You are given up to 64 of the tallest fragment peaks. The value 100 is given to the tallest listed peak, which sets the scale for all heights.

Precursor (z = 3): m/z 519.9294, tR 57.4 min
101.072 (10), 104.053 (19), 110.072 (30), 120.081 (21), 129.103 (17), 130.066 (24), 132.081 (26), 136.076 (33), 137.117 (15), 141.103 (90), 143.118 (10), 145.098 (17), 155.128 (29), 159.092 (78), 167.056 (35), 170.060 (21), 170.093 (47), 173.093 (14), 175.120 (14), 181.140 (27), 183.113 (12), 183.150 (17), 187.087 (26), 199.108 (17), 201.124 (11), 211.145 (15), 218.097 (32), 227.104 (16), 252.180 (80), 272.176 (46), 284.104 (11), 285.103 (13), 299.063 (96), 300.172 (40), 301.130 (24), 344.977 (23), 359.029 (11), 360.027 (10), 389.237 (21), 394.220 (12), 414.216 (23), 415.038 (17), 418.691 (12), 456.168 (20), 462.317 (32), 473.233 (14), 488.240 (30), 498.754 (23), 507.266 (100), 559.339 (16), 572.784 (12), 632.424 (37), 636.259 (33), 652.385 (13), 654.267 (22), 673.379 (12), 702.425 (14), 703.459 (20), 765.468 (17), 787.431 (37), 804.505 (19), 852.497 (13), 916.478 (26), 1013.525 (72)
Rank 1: LWNMPENNGLHAR[Label:13C(6)]
Certainty: very high
Runners-up: none found
Mods: a heavy SILAC label on R13 | Theoretical neutral mass: 1556.7614 Da | Precursor mass error: +3.2 ppm | Matched intensity: 38% | Bond coverage: 9 of 12 | Protein: Lariat debranching enzyme (DBR1, Q9UK59) | Protein positions: 302-314 | Order not shown by the fragments: L1-W2, G9-L10
Fragment annotation:
101.072 10 unassigned
104.053 19 imm(M)
110.072 30 imm(H)
120.081 21 unassigned
129.103 17 unassigned
130.066 24 unassigned
132.081 26 unassigned
136.076 33 unassigned
137.117 15 unassigned
141.103 90 unassigned
143.118 10 unassigned
145.098 17 unassigned
155.128 29 unassigned
159.092 78 imm(W)
167.056 35 unassigned
170.060 21 unassigned
170.093 47 unassigned
173.093 14 unassigned
175.120 14 unassigned
181.140 27 y1
183.113 12 unassigned
183.150 17 unassigned
187.087 26 unassigned
199.108 17 unassigned
201.124 11 unassigned
211.145 15 unassigned
218.097 32 unassigned
227.104 16 unassigned
252.180 80 y2
272.176 46 a2
284.104 11 unassigned
285.103 13 unassigned
299.063 96 unassigned
300.172 40 b2
301.130 24 unassigned
344.977 23 unassigned
359.029 11 unassigned
360.027 10 unassigned
389.237 21 y3
394.220 12 y7++
414.216 23 b3
415.038 17 unassigned
418.691 12 unassigned
456.168 20 unassigned
462.317 32 unassigned
473.233 14 unassigned
488.240 30 unassigned
498.754 23 y9-NH3++
507.266 100 y9++
559.339 16 y5
572.784 12 y10++
632.424 37 unassigned
636.259 33 unassigned
652.385 13 unassigned
654.267 22 unassigned
673.379 12 unassigned
702.425 14 unassigned
703.459 20 unassigned
765.468 17 unassigned
787.431 37 y7
804.505 19 unassigned
852.497 13 unassigned
916.478 26 y8
1013.525 72 y9

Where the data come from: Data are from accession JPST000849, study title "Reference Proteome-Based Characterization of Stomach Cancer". Sample from Homo sapiens. Conditions of this sample: strain: SNU-16; material: cells; health: stomach cancer; fraction: fraction 6. Protein cleavage by trypsin. Instrument and fragmentation method: Q Exactive, HCD.